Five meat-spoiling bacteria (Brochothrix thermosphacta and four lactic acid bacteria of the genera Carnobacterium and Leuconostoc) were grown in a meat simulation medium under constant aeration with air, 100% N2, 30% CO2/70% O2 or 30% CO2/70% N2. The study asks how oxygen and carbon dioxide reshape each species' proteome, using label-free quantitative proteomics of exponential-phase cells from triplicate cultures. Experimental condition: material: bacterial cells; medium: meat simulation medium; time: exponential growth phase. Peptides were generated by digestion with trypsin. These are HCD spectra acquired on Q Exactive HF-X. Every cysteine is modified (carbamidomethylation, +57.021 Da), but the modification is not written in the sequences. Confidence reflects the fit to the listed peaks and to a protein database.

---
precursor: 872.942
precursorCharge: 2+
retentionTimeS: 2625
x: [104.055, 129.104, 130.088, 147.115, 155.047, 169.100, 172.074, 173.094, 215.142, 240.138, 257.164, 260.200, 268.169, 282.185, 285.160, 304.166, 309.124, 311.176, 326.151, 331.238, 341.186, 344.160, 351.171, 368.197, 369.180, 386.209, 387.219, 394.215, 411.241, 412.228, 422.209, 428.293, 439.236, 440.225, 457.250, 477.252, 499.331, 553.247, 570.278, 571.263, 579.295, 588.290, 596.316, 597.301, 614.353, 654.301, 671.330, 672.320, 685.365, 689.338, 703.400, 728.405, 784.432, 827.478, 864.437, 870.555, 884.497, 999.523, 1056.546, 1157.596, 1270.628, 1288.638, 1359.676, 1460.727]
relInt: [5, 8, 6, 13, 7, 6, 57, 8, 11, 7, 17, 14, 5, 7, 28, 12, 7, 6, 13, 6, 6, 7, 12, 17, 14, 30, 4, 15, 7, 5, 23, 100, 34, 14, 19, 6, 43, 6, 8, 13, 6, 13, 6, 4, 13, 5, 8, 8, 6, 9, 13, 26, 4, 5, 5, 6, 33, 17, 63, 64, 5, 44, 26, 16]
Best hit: GNITAMTGDGVNDAPALK - confident
Modifications: none
Formula: C72H121N21O27S
Matched intensity: 81%
Bond coverage: 16 of 17
Measured neutral mass: 1743.869 Da
Fragment annotation:
M immonium	104.055
y1-H2O	129.104
y1-NH3	130.088
y1	147.115
b2-NH3	155.047
AP internal	169.100
b2	172.074
TA internal	173.094
IT internal	215.142
APA internal	240.138
a3	257.164
y2	260.200
PAL internal	282.185
b3	285.160
y3	331.238
b4-H2O	368.197
b4-NH3	369.180
b4	386.209
y4	428.293
b5-H2O	439.236
b5-NH3	440.225
b5	457.250
y5	499.331
b6-H2O	570.278
b6-NH3	571.263
b6	588.290
y6	614.353
b7-H2O	671.330
b7	689.338
y7	728.405
y8	827.478
parent-NH3 2+	864.437
y9	884.497
y10	999.523
y11	1056.546
y12	1157.596
y13-H2O	1270.628
y13	1288.638
y14	1359.676
y15	1460.727